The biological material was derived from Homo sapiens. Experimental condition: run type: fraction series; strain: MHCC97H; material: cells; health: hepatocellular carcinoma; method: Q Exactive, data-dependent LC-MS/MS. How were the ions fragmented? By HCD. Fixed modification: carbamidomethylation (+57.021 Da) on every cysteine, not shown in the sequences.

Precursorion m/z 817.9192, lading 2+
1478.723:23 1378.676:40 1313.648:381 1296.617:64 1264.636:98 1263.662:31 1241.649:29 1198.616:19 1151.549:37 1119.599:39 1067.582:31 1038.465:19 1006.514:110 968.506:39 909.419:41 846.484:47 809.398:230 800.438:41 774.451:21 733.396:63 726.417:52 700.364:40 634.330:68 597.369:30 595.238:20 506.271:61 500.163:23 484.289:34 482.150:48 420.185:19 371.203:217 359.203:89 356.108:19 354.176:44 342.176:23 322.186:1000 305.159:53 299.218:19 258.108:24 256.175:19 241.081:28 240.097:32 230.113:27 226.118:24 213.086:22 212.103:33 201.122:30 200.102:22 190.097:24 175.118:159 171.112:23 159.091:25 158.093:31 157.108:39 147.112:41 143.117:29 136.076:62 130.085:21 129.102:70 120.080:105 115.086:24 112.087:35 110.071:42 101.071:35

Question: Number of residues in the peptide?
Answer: Number of residues: 13.

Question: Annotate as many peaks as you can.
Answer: y2 322.186; b11 1313.648; prec-NH3²⁺ 809.398; b3 371.203; y1 175.118; Imm-F 120.080; y10 1264.636; b11-NH3 1296.617; y2-NH3 305.159; b6 726.417; b3-NH3 354.176; y7 909.419; y1-H2O 157.108; b8 968.506; y9 1151.549; Imm-R-NH3 112.087; Imm-Q 101.071; b4 484.289; b9 1067.582; y1-NH3 158.093; b5 597.369; y12 1478.723; internal NQV 342.176; y8 1038.465; b2 256.175; y3-NH3 420.185; b10 1198.616

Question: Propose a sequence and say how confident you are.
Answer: RVDIIENQVMDFR
Probability: 0.99
Also possible: nothing close

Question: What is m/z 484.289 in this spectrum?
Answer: The signal at m/z 484.289 is annotated b4: the first 4 residues (RVDI), charge 1+.

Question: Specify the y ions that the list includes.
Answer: y1, y2, y7, y8, y9, y10 and y12.

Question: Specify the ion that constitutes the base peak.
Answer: That peak, m/z 322.186, is y2: the last 2 residues (FR), charge 1+.